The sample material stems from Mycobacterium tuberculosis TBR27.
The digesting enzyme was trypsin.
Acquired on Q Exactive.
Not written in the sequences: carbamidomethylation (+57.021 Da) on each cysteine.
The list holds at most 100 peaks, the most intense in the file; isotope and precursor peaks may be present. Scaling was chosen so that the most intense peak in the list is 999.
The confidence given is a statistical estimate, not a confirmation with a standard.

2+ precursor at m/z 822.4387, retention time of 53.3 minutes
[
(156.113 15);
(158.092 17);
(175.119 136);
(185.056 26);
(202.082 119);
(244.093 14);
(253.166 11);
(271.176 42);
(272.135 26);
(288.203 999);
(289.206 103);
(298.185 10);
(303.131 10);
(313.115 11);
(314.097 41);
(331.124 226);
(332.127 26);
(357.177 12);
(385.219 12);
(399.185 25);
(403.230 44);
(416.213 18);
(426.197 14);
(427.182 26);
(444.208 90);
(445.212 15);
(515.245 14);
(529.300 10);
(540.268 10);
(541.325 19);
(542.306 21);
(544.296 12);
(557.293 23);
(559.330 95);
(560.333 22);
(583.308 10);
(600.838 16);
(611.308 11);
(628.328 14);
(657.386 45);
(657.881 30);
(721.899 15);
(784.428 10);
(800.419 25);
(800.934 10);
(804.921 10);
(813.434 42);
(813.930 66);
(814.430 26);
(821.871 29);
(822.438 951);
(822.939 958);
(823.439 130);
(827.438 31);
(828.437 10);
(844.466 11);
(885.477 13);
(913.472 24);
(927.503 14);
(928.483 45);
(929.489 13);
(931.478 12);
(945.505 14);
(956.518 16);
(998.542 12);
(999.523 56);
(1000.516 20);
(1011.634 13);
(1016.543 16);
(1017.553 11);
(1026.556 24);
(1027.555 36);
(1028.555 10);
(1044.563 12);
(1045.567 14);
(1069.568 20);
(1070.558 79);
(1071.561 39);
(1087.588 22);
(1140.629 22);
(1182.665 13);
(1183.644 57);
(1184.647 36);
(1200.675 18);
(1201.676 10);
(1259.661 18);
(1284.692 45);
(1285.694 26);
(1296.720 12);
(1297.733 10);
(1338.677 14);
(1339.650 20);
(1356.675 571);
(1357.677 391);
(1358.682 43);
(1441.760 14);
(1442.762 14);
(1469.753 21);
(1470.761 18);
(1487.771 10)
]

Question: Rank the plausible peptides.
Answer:
#1 SNEILAATGIDRDLR 0.99

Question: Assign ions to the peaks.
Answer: {"175.119": "y1", "288.203": "y2", "403.230": "y3", "559.330": "y4", "844.466": "y7", "945.505": "y8", "1016.543": "y9", "1087.588": "y10", "544.296": "y10 2+", "1200.675": "y11", "600.838": "y11 2+", "657.386": "y12 2+", "721.899": "y13 2+", "202.082": "b2", "331.124": "b3", "444.208": "b4", "557.293": "b5", "628.328": "b6", "800.419": "b8", "1356.675": "b13", "1469.753": "b14", "158.092": "y1-NH3", "271.176": "y2-NH3", "385.219": "y3-H2O", "541.325": "y4-H2O", "542.306": "y4-NH3", "827.438": "y7-NH3", "927.503": "y8-H2O", "928.483": "y8-NH3", "998.542": "y9-H2O", "999.523": "y9-NH3", "1069.568": "y10-H2O", "1070.558": "y10-NH3", "1182.665": "y11-H2O", "1183.644": "y11-NH3", "1296.720": "y12-NH3", "185.056": "b2-NH3", "313.115": "b3-H2O", "314.097": "b3-NH3", "426.197": "b4-H2O", "427.182": "b4-NH3", "540.268": "b5-NH3", "611.308": "b6-NH3", "1339.650": "b13-NH3", "303.131": "a3", "416.213": "a4", "529.300": "a5", "1441.760": "a14", "813.434": "precursor-H2O 2+", "813.930": "precursor-NH3 2+", "822.438": "precursor 2+", "244.093": "int. NE", "272.135": "int. DR", "357.177": "int. NEI", "289.206": "y2 M+1", "332.127": "b3 M+1", "445.212": "b4 M+1", "560.333": "y4 M+1", "657.881": "y12 2+ M+1", "814.430": "precursor-NH3 2+ M+1", "822.939": "precursor 2+ M+1", "823.439": "precursor 2+ M+2", "828.437": "y7-NH3 M+1", "929.489": "y8-NH3 M+1", "1000.516": "y9-NH3 M+1", "1017.553": "y9 M+1", "1071.561": "y10-NH3 M+1", "1184.647": "y11-NH3 M+1", "1201.676": "y11 M+1", "1297.733": "y12-NH3 M+1", "1357.677": "b13 M+1", "1358.682": "b13 M+2", "1442.762": "a14 M+1", "1470.761": "b14 M+1"}